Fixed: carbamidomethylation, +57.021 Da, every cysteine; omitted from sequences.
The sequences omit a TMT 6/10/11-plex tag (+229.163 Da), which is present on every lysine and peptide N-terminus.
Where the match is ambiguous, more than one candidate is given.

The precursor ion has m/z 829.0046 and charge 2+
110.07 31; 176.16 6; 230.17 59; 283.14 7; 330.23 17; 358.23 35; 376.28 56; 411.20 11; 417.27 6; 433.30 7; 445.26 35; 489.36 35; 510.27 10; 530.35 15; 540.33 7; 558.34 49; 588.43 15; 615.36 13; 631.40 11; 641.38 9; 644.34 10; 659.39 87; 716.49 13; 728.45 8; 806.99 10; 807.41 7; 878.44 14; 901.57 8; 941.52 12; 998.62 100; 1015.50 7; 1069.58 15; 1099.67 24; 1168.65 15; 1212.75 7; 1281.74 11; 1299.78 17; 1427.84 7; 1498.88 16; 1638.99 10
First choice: QSLTPGQQVIK
Confidence: 0.99
Not ruled out: none in contention
Mods: only the fixed ones | Elemental formula: C68[13C]8H131N17[15N]2O21 | Calculated monoisotopic mass: 1655.9976 Da | Mass error: -1.8 ppm | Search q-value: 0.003 | Termini: one end was not made by the enzyme
Matched peaks:
110.07 31 [unassigned]; 176.16 6 [unassigned]; 230.17 59 [whole tag]; 283.14 7 [int PGQ]; 330.23 17 [a1]; 358.23 35 [b1]; 376.28 56 [y1]; 411.20 11 [int PGQQ]; 417.27 6 [a2]; 433.30 7 [unassigned]; 445.26 35 [b2]; 489.36 35 [y2]; 510.27 10 [int PGQQV]; 530.35 15 [a3]; 540.33 7 [b3-18]; 558.34 49 [b3]; 588.43 15 [y3]; 615.36 13 [unassigned]; 631.40 11 [a4]; 641.38 9 [b4-18]; 644.34 10 [unassigned]; 659.39 87 [b4]; 716.49 13 [y4]; 728.45 8 [unassigned]; 806.99 10 [unassigned]; 807.41 7 [unassigned]; 878.44 14 [unassigned]; 901.57 8 [y6]; 941.52 12 [b7]; 998.62 100 [y7]; 1015.50 7 [unassigned]; 1069.58 15 [b8]; 1099.67 24 [y8]; 1168.65 15 [b9]; 1212.75 7 [y9]; 1281.74 11 [b10]; 1299.78 17 [y10]; 1427.84 7 [unassigned]; 1498.88 16 [unassigned]; 1638.99 10 [unassigned]

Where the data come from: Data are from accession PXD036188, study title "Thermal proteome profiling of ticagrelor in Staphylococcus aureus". Sample: Staphylococcus aureus. Cells or lysate treated with ticagrelor doses, heated across a temperature range; soluble protein collected, processed by modified SP3, trypsin-digested, TMT-labelled, analysed by shotgun LC-MS/MS on a Q Exactive Orbitrap. Experimental condition: tmt mix: ticagrelor doses and temperatures (2D thermal proteome profiling). The protein sample was treated with trypsin for digestion. Spectrometer: Q Exactive.